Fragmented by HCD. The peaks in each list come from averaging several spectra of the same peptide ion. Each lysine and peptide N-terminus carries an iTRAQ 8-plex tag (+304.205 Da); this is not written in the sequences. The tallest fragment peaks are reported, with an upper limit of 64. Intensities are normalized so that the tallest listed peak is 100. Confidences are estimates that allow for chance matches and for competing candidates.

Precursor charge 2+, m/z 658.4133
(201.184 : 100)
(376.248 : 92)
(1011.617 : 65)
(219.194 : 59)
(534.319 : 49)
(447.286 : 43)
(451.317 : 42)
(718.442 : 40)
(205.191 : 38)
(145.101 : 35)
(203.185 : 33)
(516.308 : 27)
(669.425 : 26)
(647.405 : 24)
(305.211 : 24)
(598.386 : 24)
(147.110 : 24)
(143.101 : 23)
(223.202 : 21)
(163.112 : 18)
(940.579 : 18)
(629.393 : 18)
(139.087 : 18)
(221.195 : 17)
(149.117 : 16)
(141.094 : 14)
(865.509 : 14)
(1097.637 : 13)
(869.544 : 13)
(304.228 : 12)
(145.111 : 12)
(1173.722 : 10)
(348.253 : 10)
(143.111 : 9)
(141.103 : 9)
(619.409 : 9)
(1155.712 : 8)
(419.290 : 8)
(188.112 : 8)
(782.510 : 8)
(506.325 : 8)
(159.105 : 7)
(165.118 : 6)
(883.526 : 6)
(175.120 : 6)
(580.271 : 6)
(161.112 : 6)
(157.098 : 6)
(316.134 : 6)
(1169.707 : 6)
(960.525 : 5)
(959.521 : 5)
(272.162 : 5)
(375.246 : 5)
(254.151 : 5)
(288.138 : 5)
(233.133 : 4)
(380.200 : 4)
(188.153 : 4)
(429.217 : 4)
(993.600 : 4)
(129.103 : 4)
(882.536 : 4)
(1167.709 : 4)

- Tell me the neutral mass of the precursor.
  The neutral mass is 1314.812 Da, from (m/z − 1.00728) × 2.

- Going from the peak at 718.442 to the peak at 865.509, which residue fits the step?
  The gap is 147.067, which matches phenylalanine (F), residue mass 147.068.

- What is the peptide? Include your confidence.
  AASIAFK
Confidence in the match: confident

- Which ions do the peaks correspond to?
  int ASI-H2O	254.151
int ASI	272.162
tag ion	305.211
a1	348.253
b1	376.248
a2	419.290
b2	447.286
y1	451.317
a3	506.325
b3-H2O	516.308
b3	534.319
y2	598.386
a4	619.409
b4-H2O	629.393
b4	647.405
y3	669.425
b5	718.442
y4	782.510
b6	865.509
y5	869.544
y6	940.579

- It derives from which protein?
  Elongation factor G (fusA, P0A6M8), residues 596 to 602.

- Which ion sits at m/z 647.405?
  The signal at m/z 647.405 is annotated b4: the first 4 residues (AASI), charge 1+.

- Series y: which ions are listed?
  y1, y2, y3, y4, y5 and y6.